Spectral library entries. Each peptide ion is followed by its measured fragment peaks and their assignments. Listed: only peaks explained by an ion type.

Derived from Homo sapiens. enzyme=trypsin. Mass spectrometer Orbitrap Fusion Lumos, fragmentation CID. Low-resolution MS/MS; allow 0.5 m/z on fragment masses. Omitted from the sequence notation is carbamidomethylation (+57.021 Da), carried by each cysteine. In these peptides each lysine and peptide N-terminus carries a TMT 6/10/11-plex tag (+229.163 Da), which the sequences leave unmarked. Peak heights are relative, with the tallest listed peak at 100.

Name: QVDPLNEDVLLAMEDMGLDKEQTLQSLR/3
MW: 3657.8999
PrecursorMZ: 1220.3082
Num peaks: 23
503.43 9 y4
572.32 89 b3
573.29 25 b3 M+1
666.72 74 y9²⁺
717.43 10 y6
845.47 19 y7
846.47 6 y7 M+1
874.76 62 y13²⁺
932.13 16 y14²⁺
974.44 6 y8
1140.66 13 b8
1260.56 20 y20²⁺
1331.75 16 y9
1332.89 9 y9 M+1
1352.85 21 b10
1353.66 11 b10 M+1
1446.85 7 y10
1544.73 100 y25²⁺
1616.95 9 y12
1617.77 7 y12 M+1
1643.27 22 b25²⁺
1747.92 7 y13
1797.11 17 b14
P(correct): 0.99

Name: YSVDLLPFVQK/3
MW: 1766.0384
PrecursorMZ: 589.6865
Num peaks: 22
302.37 2 y3²⁺
376.30 29 y1
377.32 2 y1 M+1
404.29 3 b5²⁺
424.43 100 y5²⁺
460.74 11 b6²⁺
504.33 26 y2
505.32 6 y2 M+1
509.45 7 b7²⁺
561.31 4 b3-H2O
562.32 2 b3-H2O M+1
582.93 3 b8²⁺
603.42 5 y3
604.37 2 y3 M+1
632.57 49 b9²⁺
696.44 4 b10²⁺
807.44 10 b5
808.47 4 b5 M+1
847.54 13 y5
848.55 8 y5 M+1
920.54 49 b6
921.57 25 b6 M+1
P(correct): 0.99

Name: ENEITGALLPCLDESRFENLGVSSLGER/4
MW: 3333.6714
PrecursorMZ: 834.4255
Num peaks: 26
361.24 6 y3
472.89 17 b7²⁺
529.56 23 b8²⁺
561.24 6 y5
562.32 2 y5 M+1
602.25 4 b3
603.26 2 b3 M+1
648.37 15 y6
649.40 5 y6 M+1
715.36 5 b4
716.33 2 b4 M+1
722.68 33 y19³⁺
747.43 6 y7
748.48 2 y7 M+1
798.39 4 b5-H2O
799.45 7 b5-NH3
804.44 11 y8
805.44 5 y8 M+1
873.45 5 b6
944.47 14 b7
1057.50 7 b8
1058.59 6 b8 M+1
1083.36 100 y19²⁺
1139.79 13 y20²⁺
1170.70 9 b9
1171.64 6 b9 M+1
P(correct): 0.98

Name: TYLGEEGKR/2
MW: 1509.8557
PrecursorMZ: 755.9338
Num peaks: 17
331.32 4 b1
494.28 9 b2
589.46 20 y3 or b3-H2O
607.40 12 b3
664.48 4 b4
718.45 23 y4
719.49 3 y4 M+1
747.17 100 p-H2O²⁺
793.49 19 b5
847.47 5 y5
887.49 3 y6-NH3
904.58 23 y6
922.49 29 b6
1000.64 4 y7-NH3
1017.59 19 y7
1180.64 15 y8
1336.75 17 b8
P(correct): 0.99